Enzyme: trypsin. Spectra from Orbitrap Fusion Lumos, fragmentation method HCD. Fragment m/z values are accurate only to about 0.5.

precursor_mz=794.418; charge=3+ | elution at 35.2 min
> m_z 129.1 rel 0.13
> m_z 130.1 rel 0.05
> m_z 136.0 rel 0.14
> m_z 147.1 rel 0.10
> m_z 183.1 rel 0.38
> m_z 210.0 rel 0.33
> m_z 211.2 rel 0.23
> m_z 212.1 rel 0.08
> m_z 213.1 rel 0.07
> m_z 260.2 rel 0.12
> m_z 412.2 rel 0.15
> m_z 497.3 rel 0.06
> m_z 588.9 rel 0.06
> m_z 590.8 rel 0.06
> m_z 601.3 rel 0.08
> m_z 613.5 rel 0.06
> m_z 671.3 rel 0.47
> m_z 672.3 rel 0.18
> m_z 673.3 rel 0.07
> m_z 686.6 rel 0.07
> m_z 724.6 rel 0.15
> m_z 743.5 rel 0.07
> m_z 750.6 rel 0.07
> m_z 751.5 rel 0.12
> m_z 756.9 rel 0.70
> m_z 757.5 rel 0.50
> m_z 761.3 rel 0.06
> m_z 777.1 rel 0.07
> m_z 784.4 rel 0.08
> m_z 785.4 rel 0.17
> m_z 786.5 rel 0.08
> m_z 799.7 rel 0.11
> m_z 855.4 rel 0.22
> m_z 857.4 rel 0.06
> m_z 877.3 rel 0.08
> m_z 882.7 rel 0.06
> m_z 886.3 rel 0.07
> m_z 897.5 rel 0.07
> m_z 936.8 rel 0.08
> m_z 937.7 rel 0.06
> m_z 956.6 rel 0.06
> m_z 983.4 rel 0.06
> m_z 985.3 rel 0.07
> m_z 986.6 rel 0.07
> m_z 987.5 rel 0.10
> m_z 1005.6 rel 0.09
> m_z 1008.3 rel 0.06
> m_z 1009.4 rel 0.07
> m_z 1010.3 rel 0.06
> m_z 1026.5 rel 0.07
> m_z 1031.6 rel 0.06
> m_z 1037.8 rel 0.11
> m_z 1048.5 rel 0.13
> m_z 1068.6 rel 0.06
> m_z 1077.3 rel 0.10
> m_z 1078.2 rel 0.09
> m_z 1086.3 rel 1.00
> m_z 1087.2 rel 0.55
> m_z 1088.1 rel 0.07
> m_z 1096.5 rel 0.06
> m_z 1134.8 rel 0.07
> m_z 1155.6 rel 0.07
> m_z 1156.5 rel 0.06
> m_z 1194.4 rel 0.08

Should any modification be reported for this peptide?
No.

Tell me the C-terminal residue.
Residue: lysine (K).

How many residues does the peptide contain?
It has 21 residues.

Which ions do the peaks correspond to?
147.1	y1 +K
260.2	y2 +I
671.3	y6
784.4	y7 +L
897.5	y8 +L
1026.5	y9 +E
1155.6	y10 +E
936.8	y16 2+
1037.8	y18 2+ +TT
1086.3	y19 2+ +P
724.6	y19 3+
1134.8	y20 2+ +P
756.9	y20 3+
799.7	b14 2+
129.1	y1-H2O
1077.3	y19-H2O 2+
183.1	a2
672.3	y6 isotope
1156.5	y10 isotope

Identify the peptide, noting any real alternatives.
1. LPPTTTCQQQKEELLPAQDIK (99%)